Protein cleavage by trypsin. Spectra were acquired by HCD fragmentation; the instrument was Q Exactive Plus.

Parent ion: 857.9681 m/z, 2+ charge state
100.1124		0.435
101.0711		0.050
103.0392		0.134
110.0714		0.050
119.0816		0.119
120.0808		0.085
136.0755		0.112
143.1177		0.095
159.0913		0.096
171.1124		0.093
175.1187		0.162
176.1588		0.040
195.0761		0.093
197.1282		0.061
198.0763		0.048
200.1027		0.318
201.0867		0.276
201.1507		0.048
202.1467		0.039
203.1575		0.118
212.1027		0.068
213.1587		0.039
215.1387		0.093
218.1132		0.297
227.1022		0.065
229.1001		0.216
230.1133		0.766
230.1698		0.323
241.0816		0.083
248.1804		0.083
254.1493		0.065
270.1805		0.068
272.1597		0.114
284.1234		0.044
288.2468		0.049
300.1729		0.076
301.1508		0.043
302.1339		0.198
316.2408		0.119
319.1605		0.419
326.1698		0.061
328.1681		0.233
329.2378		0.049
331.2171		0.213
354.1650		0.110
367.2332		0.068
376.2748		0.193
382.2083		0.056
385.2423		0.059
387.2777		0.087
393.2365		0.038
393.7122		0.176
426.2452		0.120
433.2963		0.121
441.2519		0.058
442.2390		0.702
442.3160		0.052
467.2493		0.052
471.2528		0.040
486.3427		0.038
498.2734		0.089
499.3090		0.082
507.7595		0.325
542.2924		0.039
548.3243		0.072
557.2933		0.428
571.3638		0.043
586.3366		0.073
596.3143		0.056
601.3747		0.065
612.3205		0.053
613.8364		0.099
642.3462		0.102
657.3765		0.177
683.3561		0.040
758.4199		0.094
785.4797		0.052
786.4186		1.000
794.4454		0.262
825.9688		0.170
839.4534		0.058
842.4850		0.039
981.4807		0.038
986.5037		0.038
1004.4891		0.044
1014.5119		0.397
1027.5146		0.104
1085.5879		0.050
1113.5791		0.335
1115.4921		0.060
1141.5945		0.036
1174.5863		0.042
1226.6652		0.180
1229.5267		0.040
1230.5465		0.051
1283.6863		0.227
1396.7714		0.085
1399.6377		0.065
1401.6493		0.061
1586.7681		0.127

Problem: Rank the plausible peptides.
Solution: (tmt)-TPASAEPMVLGITQA 99%

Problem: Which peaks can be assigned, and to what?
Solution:
immonium Q	101.0711
y2-18	200.1027
y2-17	201.0867
internal ASA-18	212.1027
y2	218.1132
internal ASA	230.1133
tag ion	230.1698
internal GIT-18	254.1493
internal VLG	270.1805
internal GIT	272.1597
y3-18	301.1508
y3-17	302.1339
y3	319.1605
internal PMV	328.1681
b1	331.2171
internal LGIT	385.2423
internal PMVL	441.2519
y5-18	471.2528
internal PMVLG	498.2734
b3	499.3090
b4	586.3366
b5	657.3765
a6	758.4199
b6	786.4186
b8	1014.5119
a9	1085.5879
b9	1113.5791
b10	1226.6652
b11	1283.6863
b12	1396.7714

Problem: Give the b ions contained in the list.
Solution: b1, b3, b4, b5, b6, b8, b9, b10, b11 and b12.

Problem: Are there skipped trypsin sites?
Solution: Missed cleavages: none.

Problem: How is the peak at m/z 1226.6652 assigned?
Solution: Peak m/z 1226.6652 -> b10: the first 10 residues (TPASAEPMVL), charge 1+.

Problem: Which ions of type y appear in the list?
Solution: y2 and y3.